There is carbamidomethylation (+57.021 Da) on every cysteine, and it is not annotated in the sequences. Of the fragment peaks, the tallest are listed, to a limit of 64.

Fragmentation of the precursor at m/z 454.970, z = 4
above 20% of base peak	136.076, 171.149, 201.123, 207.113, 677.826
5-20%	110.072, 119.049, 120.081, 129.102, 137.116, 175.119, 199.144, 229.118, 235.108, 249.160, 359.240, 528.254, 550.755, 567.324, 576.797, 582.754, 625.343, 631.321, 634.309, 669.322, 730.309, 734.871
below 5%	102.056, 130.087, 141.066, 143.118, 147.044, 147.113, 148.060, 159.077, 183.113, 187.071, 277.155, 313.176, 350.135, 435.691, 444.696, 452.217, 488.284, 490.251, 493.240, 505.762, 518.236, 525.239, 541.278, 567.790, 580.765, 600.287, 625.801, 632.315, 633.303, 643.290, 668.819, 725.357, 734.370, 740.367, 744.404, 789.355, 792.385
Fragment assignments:
102.056: E immonium
110.072: H immonium
136.076: Y immonium
159.077: internal AD-28
175.119: y1
183.113: internal LS-18
187.071: internal AD
201.123: internal LS
207.113: a2
229.118: internal DL
235.108: b2
313.176: y5^2+
350.135: b3
359.240: y3
452.217: y12^3+
488.284: y4
505.762: y8^2+
528.254: y14^3+
541.278: y9^2+
567.790: y10-18^2+
576.797: y10^2+
625.343: y5
625.801: y11-17^2+
634.309: y11^2+
668.819: y12-18^2+
669.322: y12-18^2+ 13C
677.826: y12^2+
725.357: y13-18^2+
734.370: y13^2+
734.871: y13^2+ 13C
740.367: y6
Leading candidate: YADLSDAANRN[Deamidated]HEALR
Confidence: good
Other possibilities: YADLSDAAN[Deamidated]RNHEALR, speculative
Same sequence; the site is what is uncertain.
Cleavages seen: 12 of 15
Source protein: Peripherin (PRPH, P41219)
Protein positions: 291-306
Species: Homo sapiens
Order not shown by the fragments: Y1-A2, N9-R10, A14-L15

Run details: Source organism: Homo sapiens. Sample conditions: material: prostate tissue, FFPE radical prostatectomy; method: Super-SILAC spike-in standard, Q Exactive; extract: whole cell protein extract, FASP digest, SAX fractionation. The enzyme used for digestion was trypsin. The spectra were recorded with HCD fragmentation.